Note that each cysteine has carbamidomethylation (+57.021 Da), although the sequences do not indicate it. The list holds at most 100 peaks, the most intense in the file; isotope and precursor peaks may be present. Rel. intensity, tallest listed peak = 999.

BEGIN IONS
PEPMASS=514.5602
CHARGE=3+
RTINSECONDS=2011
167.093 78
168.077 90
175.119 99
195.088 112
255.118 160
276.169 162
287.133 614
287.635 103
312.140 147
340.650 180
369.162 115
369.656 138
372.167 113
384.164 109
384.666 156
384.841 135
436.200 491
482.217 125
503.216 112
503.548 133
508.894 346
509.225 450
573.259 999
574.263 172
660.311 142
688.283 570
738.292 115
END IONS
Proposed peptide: QGFGHNNVDHCTR - good
Formula: C62H92N24O21S | Error: -0.1 ppm | Matched intensity: 77% | Bond coverage: 5 of 12 | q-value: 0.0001 | Measured neutral mass: 1540.659 Da
Assignments: 167.093 is internal-GH-28; 168.077 is b2-18; 175.119 is y1; 195.088 is internal-GH; 255.118 is b5-18^2; 276.169 is y2; 287.133 is y4^2; 287.635 is y4^2 iso1; 312.140 is b6-18^2; 369.162 is b7-18^2; 369.656 is b7-17^2; 372.167 is b4-18; 436.200 is y3; 509.225 is b5-18; 573.259 is y4; 574.263 is y4 iso1; 688.283 is y5; 738.292 is b7-17

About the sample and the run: Species listed for the study: Alteromonas macleodii and Ruegeria pomeroyi DSS-3. Experimental condition: strain: DSS-3; material: cells; medium: acetate. Proteolytic enzyme: trypsin. MS/MS acquired on Orbitrap Fusion.